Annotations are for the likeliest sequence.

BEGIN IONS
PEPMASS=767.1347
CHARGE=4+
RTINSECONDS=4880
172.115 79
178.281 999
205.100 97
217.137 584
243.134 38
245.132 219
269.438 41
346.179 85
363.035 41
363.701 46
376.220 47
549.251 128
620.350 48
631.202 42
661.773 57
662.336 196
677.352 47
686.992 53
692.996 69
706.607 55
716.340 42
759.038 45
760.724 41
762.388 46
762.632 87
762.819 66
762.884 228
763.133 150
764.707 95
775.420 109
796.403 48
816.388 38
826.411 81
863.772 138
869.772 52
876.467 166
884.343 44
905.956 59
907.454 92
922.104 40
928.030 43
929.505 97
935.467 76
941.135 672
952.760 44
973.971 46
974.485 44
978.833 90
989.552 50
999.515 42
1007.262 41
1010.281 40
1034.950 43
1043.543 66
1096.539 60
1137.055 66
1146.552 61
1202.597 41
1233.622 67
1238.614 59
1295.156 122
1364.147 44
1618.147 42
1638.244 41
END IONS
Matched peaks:
m/z 217.137: a2
m/z 243.134: internal-LE
m/z 245.132: b2
m/z 346.179: b3
m/z 549.251: y5
m/z 662.336: y6
m/z 692.996: b18^3+
m/z 762.632: prec-H2O^4+
m/z 762.884: prec-NH3^4+
m/z 763.133: prec-NH3^4+ iso1
m/z 775.420: y7
m/z 863.772: y23^3+
m/z 876.467: y8
m/z 905.956: y16^2+
m/z 907.454: y24^3+
m/z 941.135: y25^3+
m/z 978.833: y26^3+
m/z 989.552: y9
m/z 1137.055: b20-H2O^2+
m/z 1202.597: b21^2+
m/z 1233.622: y11
m/z 1238.614: y22^2+
m/z 1295.156: y23^2+
Proposed sequence: MITMLENALTHPEHTIDELTLISDAEK (0.99)
Modified residues: none | Formula: C132H217N33O46S2 | Share of listed intensity explained: 53% | Backbone bonds with an ion: 12 of 26 | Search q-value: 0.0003 | Source protein: Surfactin synthase subunit 1 (srfAA, P27206) | Position in protein: 417-443 | Species: Bacillus subtilis | Precursor neutral mass: 3064.510 Da | Residues the ladder does not order: E6-H11, P12-I16, D17-E18, S23-K27

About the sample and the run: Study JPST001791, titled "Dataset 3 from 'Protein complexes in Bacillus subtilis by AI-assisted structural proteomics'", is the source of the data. Organism: Bacillus subtilis subsp. subtilis str. 168. Sample details: strain: 168; material: cells, soluble proteome; treatment: in-cell crosslinking with DSSO; extract: crosslinked peptides enriched by cation exchange and size exclusion chromatography. The proteins underwent trypsin digestion. Data were collected on Orbitrap Fusion Lumos.